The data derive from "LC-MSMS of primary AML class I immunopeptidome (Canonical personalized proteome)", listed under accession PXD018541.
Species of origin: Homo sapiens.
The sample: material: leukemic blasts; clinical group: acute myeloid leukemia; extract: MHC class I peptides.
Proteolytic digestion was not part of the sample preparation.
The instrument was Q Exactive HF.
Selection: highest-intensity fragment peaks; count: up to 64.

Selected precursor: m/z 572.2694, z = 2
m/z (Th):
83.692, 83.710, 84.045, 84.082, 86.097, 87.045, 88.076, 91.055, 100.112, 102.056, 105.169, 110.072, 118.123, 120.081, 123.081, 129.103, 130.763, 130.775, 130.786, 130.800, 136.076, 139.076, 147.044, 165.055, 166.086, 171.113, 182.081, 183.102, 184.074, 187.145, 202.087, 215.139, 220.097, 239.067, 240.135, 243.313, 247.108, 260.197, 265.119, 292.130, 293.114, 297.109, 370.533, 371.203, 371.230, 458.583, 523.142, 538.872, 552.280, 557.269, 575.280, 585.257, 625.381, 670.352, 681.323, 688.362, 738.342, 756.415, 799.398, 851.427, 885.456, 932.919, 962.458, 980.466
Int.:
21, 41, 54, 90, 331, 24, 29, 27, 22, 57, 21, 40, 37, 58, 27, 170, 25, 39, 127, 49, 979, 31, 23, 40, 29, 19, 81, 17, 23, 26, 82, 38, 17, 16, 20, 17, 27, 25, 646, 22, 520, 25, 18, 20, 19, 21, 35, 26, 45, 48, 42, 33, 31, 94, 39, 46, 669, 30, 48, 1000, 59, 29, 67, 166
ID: YEIGERVDY (confidence 0.99)
PTMs: none
Molecular formula: C51H74N12O18
Calculated monoisotopic mass: 1142.5244 Da
Precursor error: -0.1 ppm
Bonds covered: 7 of 8
Protein: Membrane cofactor protein (CD46, P15529)
Position in protein: 54-62
Species: Homo sapiens
Precursor neutral mass: 1142.524 Da
Order not fixed by the main ion series: R6-V7
Fragment ions:
* 84.045 = Imm-E-H2O
* 86.097 = Imm-L/I
* 102.056 = Imm-E
* 136.076 = Imm-Y
* 171.113 = internal IG
* 182.081 = y1
* 265.119 = a2
* 293.114 = b2
* 297.109 = y2
* 371.203 = internal RVD
* 552.280 = y4
* 681.323 = y5
* 738.342 = y6
* 851.427 = y7
* 962.458 = b8
* 980.466 = y8